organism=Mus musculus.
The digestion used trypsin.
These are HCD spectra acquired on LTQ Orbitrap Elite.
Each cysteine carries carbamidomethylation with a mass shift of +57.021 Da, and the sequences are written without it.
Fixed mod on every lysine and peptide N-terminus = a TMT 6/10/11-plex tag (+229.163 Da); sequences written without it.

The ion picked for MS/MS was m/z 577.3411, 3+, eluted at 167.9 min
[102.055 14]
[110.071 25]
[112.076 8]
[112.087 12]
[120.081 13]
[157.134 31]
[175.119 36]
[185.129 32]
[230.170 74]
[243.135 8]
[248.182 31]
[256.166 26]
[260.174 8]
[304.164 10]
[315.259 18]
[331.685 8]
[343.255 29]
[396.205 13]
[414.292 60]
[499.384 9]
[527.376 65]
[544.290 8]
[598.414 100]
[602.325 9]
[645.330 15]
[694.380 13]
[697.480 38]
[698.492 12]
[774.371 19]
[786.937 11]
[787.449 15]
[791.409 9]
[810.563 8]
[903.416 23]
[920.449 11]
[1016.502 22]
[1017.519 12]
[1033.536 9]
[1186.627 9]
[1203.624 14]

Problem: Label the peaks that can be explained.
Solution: 175.119 y1; 304.164 y2; 331.685 y5 2+; 791.409 y6; 396.205 y6 2+; 920.449 y7; 1033.536 y8; 1203.624 y10; 602.325 y10 2+; 694.380 y12 2+; 343.255 b1; 414.292 b2; 527.376 b3; 598.414 b4; 697.480 b5; 810.563 b6; 544.290 y4-NH3; 645.330 y5-NH3; 774.371 y6-NH3; 903.416 y7-NH3; 1016.502 y8-NH3; 1186.627 y10-NH3; 315.259 a1; 499.384 a3; 157.134 internal AI-CO; 185.129 internal AI; 243.135 internal LE; 256.166 internal AIA; 102.055 imm E; 112.087 imm R-NH3; 230.170 tag ion

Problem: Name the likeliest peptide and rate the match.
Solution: IAIAVLEETTRER
Assignment confidence: 99%
Other contenders: -

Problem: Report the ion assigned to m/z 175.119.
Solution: m/z 175.119 = y1; the last residue (R), charge 1+.